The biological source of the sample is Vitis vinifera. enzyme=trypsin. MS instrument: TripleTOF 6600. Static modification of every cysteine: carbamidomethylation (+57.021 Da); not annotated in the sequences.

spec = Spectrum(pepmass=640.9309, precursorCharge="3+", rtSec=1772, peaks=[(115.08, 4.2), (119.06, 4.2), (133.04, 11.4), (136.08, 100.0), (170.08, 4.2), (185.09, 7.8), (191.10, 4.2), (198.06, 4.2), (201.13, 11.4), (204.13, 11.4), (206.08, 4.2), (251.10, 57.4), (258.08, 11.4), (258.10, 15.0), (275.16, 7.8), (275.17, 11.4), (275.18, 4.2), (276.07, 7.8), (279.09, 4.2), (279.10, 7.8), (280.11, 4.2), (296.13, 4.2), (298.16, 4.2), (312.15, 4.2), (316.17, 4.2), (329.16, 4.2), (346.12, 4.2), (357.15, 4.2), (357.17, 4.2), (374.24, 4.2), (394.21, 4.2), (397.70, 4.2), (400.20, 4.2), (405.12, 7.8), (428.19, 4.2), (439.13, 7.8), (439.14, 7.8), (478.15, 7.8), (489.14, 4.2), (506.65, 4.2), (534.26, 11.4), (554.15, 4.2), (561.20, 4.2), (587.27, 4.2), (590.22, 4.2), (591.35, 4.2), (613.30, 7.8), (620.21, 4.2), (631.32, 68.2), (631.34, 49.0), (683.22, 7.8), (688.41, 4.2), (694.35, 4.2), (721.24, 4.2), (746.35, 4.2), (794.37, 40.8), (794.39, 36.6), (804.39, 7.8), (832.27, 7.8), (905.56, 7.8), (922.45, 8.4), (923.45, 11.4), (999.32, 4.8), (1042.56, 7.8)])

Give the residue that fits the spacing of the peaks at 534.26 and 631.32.
The gap comes to 97.06. The residue that fits is proline (P), residue mass 97.05.

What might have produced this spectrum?
DYCDETNTQYPCVAGK
Certainty: firm, 99%

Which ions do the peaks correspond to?
- imm. C(cam), 133.04
- imm. Y, 136.08
- y2, 204.13
- a2, 251.10
- y3, 275.17
- int. CD, 276.07
- b2, 279.10
- y6^2+, 316.17
- int. DET, 346.12
- y4, 374.24
- y7^2+, 397.70
- int. PCVA, 428.19
- b3, 439.13
- y5, 534.26
- b4, 554.15
- y6, 631.32
- b5, 683.22
- y7, 794.39
- y8, 922.45
- b8, 999.32

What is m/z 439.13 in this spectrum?
The ion observed at m/z 439.13 is b3. It represents the first 3 residues (DYC), charge 1+.

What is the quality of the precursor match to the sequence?
Taking 640.9295 as the calculated m/z, the error equals +2.2 ppm.